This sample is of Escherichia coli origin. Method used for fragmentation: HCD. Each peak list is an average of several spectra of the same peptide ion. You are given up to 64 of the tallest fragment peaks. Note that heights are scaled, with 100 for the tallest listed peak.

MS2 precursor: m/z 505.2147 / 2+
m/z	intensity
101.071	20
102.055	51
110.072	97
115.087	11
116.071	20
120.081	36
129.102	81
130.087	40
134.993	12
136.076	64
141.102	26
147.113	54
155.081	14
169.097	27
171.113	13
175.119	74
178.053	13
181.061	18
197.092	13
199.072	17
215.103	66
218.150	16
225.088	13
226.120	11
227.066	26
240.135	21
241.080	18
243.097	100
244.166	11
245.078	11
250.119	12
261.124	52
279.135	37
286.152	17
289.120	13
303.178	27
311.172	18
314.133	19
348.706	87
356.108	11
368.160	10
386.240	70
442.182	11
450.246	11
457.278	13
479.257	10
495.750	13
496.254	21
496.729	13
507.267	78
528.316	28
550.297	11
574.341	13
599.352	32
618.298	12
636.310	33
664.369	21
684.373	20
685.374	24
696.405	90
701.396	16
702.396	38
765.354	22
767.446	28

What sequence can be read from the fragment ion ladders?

Precursor m/z = 505.2147, charge = 2+, neutral mass = 1008.415 Da.

y fragments, read from the C-terminus, starting with one water and one proton (19.018):
y1 175.119: +156.101 = R
y2 303.178: +128.059 = Q
y3 450.246: +147.068 = F
y4 507.267: +57.021 = G
y5 636.310: +129.043 = E
y6 765.354: +129.044 = E
Final y -> MH+: 244.07 = a gap (could be D + E, in either order)

Sequence with mass gaps: [244.07]EEGFQR.

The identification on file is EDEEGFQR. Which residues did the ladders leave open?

244.07: ED, 244.070 by calculation
Peptide mass: 1008.415 Da (calculated).

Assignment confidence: very high, 99%
Annotated peaks:
101.071 Imm-Q
102.055 a1
120.081 Imm-F
175.119 y1
227.066 b2-H2O
245.078 b2
286.152 y2-NH3
303.178 y2
356.108 b3-H2O
450.246 y3
507.267 y4
618.298 y5-H2O
636.310 y5
765.354 y6